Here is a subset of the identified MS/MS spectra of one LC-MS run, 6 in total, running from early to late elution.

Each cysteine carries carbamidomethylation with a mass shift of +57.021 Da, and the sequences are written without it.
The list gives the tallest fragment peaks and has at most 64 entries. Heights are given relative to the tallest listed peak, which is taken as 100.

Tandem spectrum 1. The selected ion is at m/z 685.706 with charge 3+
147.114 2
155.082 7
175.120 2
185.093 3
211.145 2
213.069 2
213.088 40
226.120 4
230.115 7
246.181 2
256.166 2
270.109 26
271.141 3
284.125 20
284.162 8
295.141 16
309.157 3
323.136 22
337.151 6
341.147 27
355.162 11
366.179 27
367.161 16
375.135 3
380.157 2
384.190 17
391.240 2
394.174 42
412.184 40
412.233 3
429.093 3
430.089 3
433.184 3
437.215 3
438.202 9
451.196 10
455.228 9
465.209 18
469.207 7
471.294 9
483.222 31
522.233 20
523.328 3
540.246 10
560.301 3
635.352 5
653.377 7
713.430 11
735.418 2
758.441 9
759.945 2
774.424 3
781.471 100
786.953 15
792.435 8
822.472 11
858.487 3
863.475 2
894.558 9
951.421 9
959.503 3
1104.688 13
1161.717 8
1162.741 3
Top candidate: AGPDAAGPDAAGPLLPGRPQVK
Est. probability: 99%
Chemical formula: C90H147N27O28
Bonds covered: 12 of 21
Residues whose order the peaks leave open: A1-P3, P8-A11, P13-L14, P16-R18, P19-Q20
Annotated peaks:
147.114 2 y1+
155.082 7 int. GP
175.120 2 ?
185.093 3 int. PD-CO
211.145 2 int. PL
213.069 2 ?
213.088 40 int. PD
226.120 4 b3+
230.115 7 ?
246.181 2 y2+
256.166 2 ?
270.109 26 int. GPD
271.141 3 ?
284.125 20 int. PDA
284.162 8 ?
295.141 16 ?
309.157 3 ?
323.136 22 b4-H2O+
337.151 6 ?
341.147 27 b4+
355.162 11 int. PDAA
366.179 27 ?
367.161 16 ?
375.135 3 ?
380.157 2 ?
384.190 17 a5+
391.240 2 y7++
394.174 42 b5-H2O+
412.184 40 b5+
412.233 3 ?
429.093 3 ?
430.089 3 ?
433.184 3 ?
437.215 3 ?
438.202 9 ?
451.196 10 ?
455.228 9 a6+
465.209 18 b6-H2O+
469.207 7 ?
471.294 9 y4+
483.222 31 b6+
522.233 20 b7-H2O+
523.328 3 ?
540.246 10 b7+
560.301 3 ?
635.352 5 ?
653.377 7 ?
713.430 11 ?
735.418 2 ?
758.441 9 y15++
759.945 2 ?
774.424 3 ?
781.471 100 y7+
786.953 15 y16++
792.435 8 ?
822.472 11 y17++
858.487 3 ?
863.475 2 ?
894.558 9 y8+
951.421 9 b12+
959.503 3 ?
1104.688 13 y10+
1161.717 8 y11+
1162.741 3 ?

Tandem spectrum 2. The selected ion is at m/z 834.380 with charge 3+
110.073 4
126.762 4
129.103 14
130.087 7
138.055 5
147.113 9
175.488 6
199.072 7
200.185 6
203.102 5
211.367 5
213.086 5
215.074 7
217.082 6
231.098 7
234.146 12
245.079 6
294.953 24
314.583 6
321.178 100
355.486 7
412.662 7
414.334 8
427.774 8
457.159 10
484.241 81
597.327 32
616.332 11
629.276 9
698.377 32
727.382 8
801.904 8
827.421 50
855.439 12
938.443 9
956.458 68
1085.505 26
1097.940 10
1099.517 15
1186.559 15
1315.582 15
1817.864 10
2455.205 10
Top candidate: LLSHEFQDETDTEEETLYSSK
Est. probability: 99%
Chemical formula: C107H161N25O44
Bonds covered: 13 of 20
Residues whose order the peaks leave open: L1-F6, D8-E9, T10-D11
Annotated peaks:
110.073 4 imm. H
126.762 4 ?
129.103 14 y1-H2O+
130.087 7 y1-NH3+
138.055 5 ?
147.113 9 y1+
175.488 6 ?
199.072 7 int. TD-H2O
200.185 6 ?
203.102 5 int. ET-CO
211.367 5 ?
213.086 5 int. ET-H2O
215.074 7 ?
217.082 6 int. TD
231.098 7 int. ET
234.146 12 y2+
245.079 6 int. DE
294.953 24 ?
314.583 6 ?
321.178 100 y3+
355.486 7 ?
412.662 7 ?
414.334 8 ?
427.774 8 ?
457.159 10 ?
484.241 81 y4+
597.327 32 y5+
616.332 11 ?
629.276 9 ?
698.377 32 y6+
727.382 8 b6+
801.904 8 ?
827.421 50 y7+
855.439 12 b7+
938.443 9 y8-H2O+
956.458 68 y8+
1085.505 26 y9+
1097.940 10 ?
1099.517 15 b9+
1186.559 15 y10+
1315.582 15 b11+
1817.864 10 ?
2455.205 10 ?

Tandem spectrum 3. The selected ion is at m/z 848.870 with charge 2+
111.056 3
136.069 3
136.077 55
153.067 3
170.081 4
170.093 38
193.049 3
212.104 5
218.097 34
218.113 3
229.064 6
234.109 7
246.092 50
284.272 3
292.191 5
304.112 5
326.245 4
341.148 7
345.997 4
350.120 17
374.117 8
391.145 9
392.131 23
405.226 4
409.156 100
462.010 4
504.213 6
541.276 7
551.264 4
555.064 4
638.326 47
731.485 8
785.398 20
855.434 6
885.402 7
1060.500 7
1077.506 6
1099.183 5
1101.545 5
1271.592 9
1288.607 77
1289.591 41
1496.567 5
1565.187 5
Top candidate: NMYPNEYFPHGITN
Est. probability: 90%
Chemical formula: C77H105N19O23S
Bonds covered: 7 of 13
Residues whose order the peaks leave open: N1-M2, P4-N5, E6-Y7, H10-I12, T13-N14
Annotated peaks:
111.056 3 ?
136.069 3 ?
136.077 55 imm. Y
153.067 3 ?
170.081 4 ?
170.093 38 ?
193.049 3 ?
212.104 5 int. PN
218.097 34 a2+
218.113 3 ?
229.064 6 b2-NH3+
234.109 7 y2+
246.092 50 b2+
284.272 3 ?
292.191 5 ?
304.112 5 ?
326.245 4 ?
341.148 7 int. PNE
345.997 4 ?
350.120 17 ?
374.117 8 ?
391.145 9 b3-H2O+
392.131 23 b3-NH3+
405.226 4 int. PHGI
409.156 100 b3+
462.010 4 ?
504.213 6 int. YPNE
541.276 7 y5+
551.264 4 ?
555.064 4 ?
638.326 47 y6+
731.485 8 ?
785.398 20 y7+
855.434 6 ?
885.402 7 ?
1060.500 7 ?
1077.506 6 y9+
1099.183 5 ?
1101.545 5 ?
1271.592 9 ?
1288.607 77 y11+
1289.591 41 ?
1496.567 5 ?
1565.187 5 ?

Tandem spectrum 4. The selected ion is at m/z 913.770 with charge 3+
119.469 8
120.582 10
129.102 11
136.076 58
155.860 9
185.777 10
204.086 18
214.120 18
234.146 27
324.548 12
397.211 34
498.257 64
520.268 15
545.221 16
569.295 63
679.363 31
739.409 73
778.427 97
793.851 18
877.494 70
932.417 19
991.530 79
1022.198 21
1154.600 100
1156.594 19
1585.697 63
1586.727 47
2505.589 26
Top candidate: NLHGGSLVVNYPFDDDEQGLATYSK
Est. probability: 90%
Chemical formula: C121H179N31O42
Bonds covered: 10 of 24
Residues whose order the peaks leave open: N1-L7, P12-Q18, G19-L20, S24-K25
Annotated peaks:
119.469 8 ?
120.582 10 ?
129.102 11 y1-H2O+
136.076 58 imm. Y
155.860 9 ?
185.777 10 ?
204.086 18 ?
214.120 18 int. VN
234.146 27 y2+
324.548 12 ?
397.211 34 y3+
498.257 64 y4+
520.268 15 ?
545.221 16 ?
569.295 63 y5+
679.363 31 b7+
739.409 73 y7+
778.427 97 b8+
793.851 18 ?
877.494 70 b9+
932.417 19 ?
991.530 79 b10+
1022.198 21 ?
1154.600 100 b11+
1156.594 19 ?
1585.697 63 y14+
1586.727 47 ?
2505.589 26 ?

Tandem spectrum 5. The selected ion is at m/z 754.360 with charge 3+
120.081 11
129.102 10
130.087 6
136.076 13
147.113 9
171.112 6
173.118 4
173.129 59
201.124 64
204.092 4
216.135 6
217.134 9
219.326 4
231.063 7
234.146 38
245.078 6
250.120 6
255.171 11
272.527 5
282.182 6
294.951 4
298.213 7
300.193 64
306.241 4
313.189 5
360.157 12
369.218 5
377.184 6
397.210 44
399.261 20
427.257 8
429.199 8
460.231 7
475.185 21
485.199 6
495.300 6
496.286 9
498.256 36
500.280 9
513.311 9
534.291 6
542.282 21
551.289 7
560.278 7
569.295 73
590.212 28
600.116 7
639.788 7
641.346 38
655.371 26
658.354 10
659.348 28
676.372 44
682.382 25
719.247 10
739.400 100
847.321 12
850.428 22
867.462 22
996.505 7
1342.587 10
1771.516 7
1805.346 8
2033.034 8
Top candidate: SLVVNYPFDDDEQGLATYSK
Est. probability: 99%
Chemical formula: C101H149N23O36
Bonds covered: 13 of 19
Residues whose order the peaks leave open: S1-L2, N5-Y6, P7-D11
Annotated peaks:
120.081 11 imm. F
129.102 10 y1-H2O+
130.087 6 y1-NH3+
136.076 13 imm. Y
147.113 9 y1+
171.112 6 int. GL
173.118 4 ?
173.129 59 a2+
201.124 64 b2+
204.092 4 ?
216.135 6 y2-H2O+
217.134 9 ?
219.326 4 ?
231.063 7 int. DD
234.146 38 y2+
245.078 6 int. DE
250.120 6 ?
255.171 11 ?
272.527 5 ?
282.182 6 b3-H2O+
294.951 4 ?
298.213 7 ?
300.193 64 b3+
306.241 4 ?
313.189 5 int. VVN
360.157 12 int. PFD
369.218 5 ?
377.184 6 int. VNY
397.210 44 y3+
399.261 20 b4+
427.257 8 ?
429.199 8 ?
460.231 7 ?
475.185 21 int. PFDD
485.199 6 ?
495.300 6 b5-H2O+
496.286 9 ?
498.256 36 y4+
500.280 9 ?
513.311 9 ?
534.291 6 ?
542.282 21 ?
551.289 7 y5-H2O+
560.278 7 ?
569.295 73 y5+
590.212 28 int. PFDDD
600.116 7 ?
639.788 7 ?
641.346 38 ?
655.371 26 ?
658.354 10 b6-H2O+
659.348 28 b6-NH3+
676.372 44 b6+
682.382 25 y6+
719.247 10 ?
739.400 100 y7+
847.321 12 ?
850.428 22 y8-NH3+
867.462 22 y8+
996.505 7 y9+
1342.587 10 ?
1771.516 7 ?
1805.346 8 ?
2033.034 8 ?

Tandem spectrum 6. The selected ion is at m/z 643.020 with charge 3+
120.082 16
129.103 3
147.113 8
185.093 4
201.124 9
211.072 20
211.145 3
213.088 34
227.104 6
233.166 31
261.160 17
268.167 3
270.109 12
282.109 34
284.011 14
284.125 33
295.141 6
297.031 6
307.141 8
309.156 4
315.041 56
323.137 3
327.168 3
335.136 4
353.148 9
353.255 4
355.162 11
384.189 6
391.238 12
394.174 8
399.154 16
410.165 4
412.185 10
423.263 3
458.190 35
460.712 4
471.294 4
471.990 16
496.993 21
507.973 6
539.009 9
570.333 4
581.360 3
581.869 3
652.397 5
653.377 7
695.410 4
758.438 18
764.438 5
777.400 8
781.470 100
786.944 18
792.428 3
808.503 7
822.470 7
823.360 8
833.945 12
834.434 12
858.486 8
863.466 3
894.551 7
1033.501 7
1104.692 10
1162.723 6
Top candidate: PDAAGPDAAGPLLPGRPQVK
Est. probability: 99%
Chemical formula: C85H139N25O26
Bonds covered: 11 of 19
Residues whose order the peaks leave open: P1-D2, P6-D7, P11-L12, P14-R16, P17-V19
Annotated peaks:
120.082 16 ?
129.103 3 y1-H2O+
147.113 8 y1+
185.093 4 a2+
201.124 9 ?
211.072 20 ?
211.145 3 int. PL
213.088 34 b2+
227.104 6 ?
233.166 31 ?
261.160 17 ?
268.167 3 int. GPL
270.109 12 int. GPD
282.109 34 ?
284.011 14 ?
284.125 33 b3+
295.141 6 ?
297.031 6 ?
307.141 8 ?
309.156 4 ?
315.041 56 ?
323.137 3 ?
327.168 3 a4+
335.136 4 ?
353.148 9 ?
353.255 4 ?
355.162 11 b4+
384.189 6 a5+
391.238 12 y7++
394.174 8 b5-H2O+
399.154 16 ?
410.165 4 ?
412.185 10 b5+
423.263 3 ?
458.190 35 ?
460.712 4 ?
471.294 4 y4+
471.990 16 ?
496.993 21 ?
507.973 6 ?
539.009 9 ?
570.333 4 ?
581.360 3 y11++
581.869 3 ?
652.397 5 y13++
653.377 7 ?
695.410 4 ?
758.438 18 y15++
764.438 5 y7-NH3+
777.400 8 ?
781.470 100 y7+
786.944 18 y16++
792.428 3 ?
808.503 7 ?
822.470 7 y17++
823.360 8 b10+
833.945 12 ?
834.434 12 ?
858.486 8 ?
863.466 3 ?
894.551 7 y8+
1033.501 7 b12+
1104.692 10 y10+
1162.723 6 ?

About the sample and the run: Material from Homo sapiens was analysed. Acquired with HCD fragmentation.